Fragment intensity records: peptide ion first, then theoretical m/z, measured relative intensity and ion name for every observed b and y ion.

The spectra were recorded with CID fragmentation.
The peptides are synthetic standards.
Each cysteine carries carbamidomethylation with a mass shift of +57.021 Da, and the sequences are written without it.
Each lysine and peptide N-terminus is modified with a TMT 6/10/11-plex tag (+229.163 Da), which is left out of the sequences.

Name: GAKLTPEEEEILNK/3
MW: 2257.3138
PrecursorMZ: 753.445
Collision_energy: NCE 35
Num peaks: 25
358.229 7 b2
376.276 17 y1
414.789 7 b4²⁺
465.313 17 b5²⁺
487.790 3 y6²⁺
490.319 34 y2
578.361 29 b7²⁺
603.403 39 y3
642.882 29 b8²⁺
665.359 3 y9²⁺
707.403 34 b9²⁺
715.487 3 b3
716.487 27 y4
772.424 100 y11²⁺
828.571 62 b4
845.529 10 y5
885.008 5 b12²⁺
929.618 13 b5
942.030 1 b13²⁺
974.572 17 y6
986.572 1 y13²⁺
1103.615 21 y7
1232.657 1 y8
1329.710 7 y9
1543.842 2 y11

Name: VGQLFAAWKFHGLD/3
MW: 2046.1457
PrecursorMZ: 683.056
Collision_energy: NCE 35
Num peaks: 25
329.239 2 b1
386.260 2 b2
441.209 12 y4
473.271 2 y6²⁺
514.319 9 b3
566.311 9 y7²⁺
588.278 12 y5
601.830 34 y8²⁺
627.403 25 b4
637.348 3 y9²⁺
710.882 2 y10²⁺
730.445 63 b9²⁺
767.424 2 y11²⁺
774.471 12 b5
803.979 100 b10²⁺
845.508 12 b6
859.964 4 y13²⁺
872.509 14 b11²⁺
901.019 2 b12²⁺
916.545 19 b7
945.536 23 y6
1102.625 2 b8
1131.615 6 y7
1202.652 3 y8
1273.689 2 y9

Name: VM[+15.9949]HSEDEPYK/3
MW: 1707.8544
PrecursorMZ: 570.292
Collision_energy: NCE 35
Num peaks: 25
270.173 2 y2²⁺
307.170 4 b3²⁺
318.700 32 y3²⁺
350.686 8 b4²⁺
376.276 19 y1
383.221 4 y4²⁺
415.207 8 b5²⁺
440.734 10 y5²⁺
472.721 34 b6²⁺
476.274 3 b2
505.256 18 y6²⁺
537.242 100 b7²⁺
539.339 19 y2
548.772 62 y7²⁺
585.769 8 b8²⁺
613.333 9 b3
636.392 80 y3
667.300 3 b9²⁺
700.365 2 b4
765.434 11 y4
829.408 2 b5
880.461 9 y5
944.435 3 b6
1009.504 5 y6
1073.477 10 b7

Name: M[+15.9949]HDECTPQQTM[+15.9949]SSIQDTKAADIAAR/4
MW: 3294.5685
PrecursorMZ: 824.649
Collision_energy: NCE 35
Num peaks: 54
315.149 3 b3²⁺
377.206 1 b1
379.671 4 b4²⁺
430.277 6 y4
459.686 4 b5²⁺
501.289 6 y12³⁺
510.210 7 b6²⁺
514.265 2 b2
522.822 2 y8²⁺
545.304 2 y5
558.736 1 b7²⁺
573.346 9 y9²⁺
622.766 6 b8²⁺
629.291 3 b3
630.859 4 y10²⁺
684.691 1 y17³⁺
687.378 14 y7
694.888 6 y11²⁺
727.377 3 y18³⁺
737.319 5 b10²⁺
751.430 5 y12²⁺
758.334 7 b4
759.728 100 y19³⁺
793.411 36 y20³⁺
794.946 8 y13²⁺
810.836 5 b11²⁺
838.462 15 y14²⁺
854.352 3 b12²⁺
870.406 2 b18³⁺
889.769 2 y22³⁺
894.085 2 b19³⁺
897.868 2 b13²⁺
911.980 16 y15²⁺
917.764 2 b20³⁺
918.365 4 b5
928.111 2 y23³⁺
954.410 4 b14²⁺
956.107 9 b21³⁺
962.504 25 y16²⁺
973.797 2 y24³⁺
993.801 1 b22³⁺
1017.480 3 b23³⁺
1018.440 8 b15²⁺
1019.412 26 b6
1026.533 13 y17²⁺
1041.160 2 b24³⁺
1075.953 2 b16²⁺
1090.563 5 y18²⁺
1139.089 31 y19²⁺
1189.613 3 y20²⁺
1244.524 3 b8
1269.628 2 y21²⁺
1334.149 1 y22²⁺
1490.199 2 b22²⁺

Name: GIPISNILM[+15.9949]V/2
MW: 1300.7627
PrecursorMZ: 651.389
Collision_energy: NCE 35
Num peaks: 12
265.122 42 y2
378.206 38 y3
400.276 54 b2
491.290 8 y4
605.333 8 y5
610.413 46 b4
692.365 21 y6
697.445 8 b5
811.488 25 b6
902.502 29 y8
924.572 79 b7
1037.656 100 b8

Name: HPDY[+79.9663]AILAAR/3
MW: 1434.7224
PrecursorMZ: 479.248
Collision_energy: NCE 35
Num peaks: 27
175.119 12 y1
184.118 1 b1²⁺
215.642 9 y4²⁺
246.156 7 y2
272.184 4 y5²⁺
290.158 19 b3²⁺
317.193 25 y3
367.229 48 b1
411.673 43 b4²⁺
429.218 10 y7²⁺
430.277 70 y4
447.191 93 b5²⁺
464.282 68 b2
486.731 1 y8²⁺
503.733 14 b6²⁺
535.258 100 y9²⁺
543.361 21 y5
560.276 8 b7²⁺
579.309 4 b3
595.794 6 b8²⁺
614.398 16 y6
631.313 11 b9²⁺
822.339 2 b4
857.428 7 y7
893.376 8 b5
972.455 1 y8
1006.460 3 b6

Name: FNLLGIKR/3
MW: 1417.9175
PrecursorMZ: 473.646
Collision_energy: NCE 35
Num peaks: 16
175.119 16 y1
323.234 2 y3²⁺
351.745 7 y4²⁺
377.239 7 b1
408.287 7 y5²⁺
491.282 21 b2
521.850 23 y7²⁺
532.377 2 y2
604.366 44 b3
622.910 100 b7²⁺
645.461 7 y3
702.482 7 y4
717.450 9 b4
774.471 16 b5
815.566 5 y5
887.555 5 b6

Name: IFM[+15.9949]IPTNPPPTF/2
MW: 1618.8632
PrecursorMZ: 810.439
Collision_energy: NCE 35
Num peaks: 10
364.187 3 y3
461.239 11 y4
558.292 99 y5
637.358 2 b3
672.335 5 y6
750.442 22 b4
870.436 11 y8
948.543 6 b6
1062.586 100 b7
1159.638 5 b8

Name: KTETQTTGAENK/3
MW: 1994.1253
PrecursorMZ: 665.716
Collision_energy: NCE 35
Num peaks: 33
294.218 6 b1²⁺
345.703 4 y4²⁺
376.276 39 y1
409.263 33 b3²⁺
424.737 4 y6²⁺
459.787 15 b4²⁺
490.319 65 y2
523.816 39 b5²⁺
539.291 6 y8²⁺
574.340 74 b6²⁺
587.428 20 b1
589.814 6 y9²⁺
619.361 63 y3
624.864 93 b7²⁺
653.374 100 b8²⁺
654.336 43 y10²⁺
688.893 83 b9²⁺
690.398 57 y4
704.859 7 y11²⁺
747.420 83 y5
753.414 89 b10²⁺
810.436 41 b11²⁺
817.518 11 b3
848.468 57 y6
918.566 33 b4
949.515 33 y7
1046.625 11 b5
1077.574 7 y8
1147.672 7 b6
1178.621 6 y9
1248.720 4 b7
1408.712 2 y11
1505.821 2 b10

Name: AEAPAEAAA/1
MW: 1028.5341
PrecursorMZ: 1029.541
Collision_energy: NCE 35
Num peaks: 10
301.207 4 b1
430.250 41 b2
501.287 67 b3
529.262 10 y6
598.340 6 b4
600.299 4 y7
669.377 23 b5
798.419 99 b6
869.457 99 b7
940.494 100 b8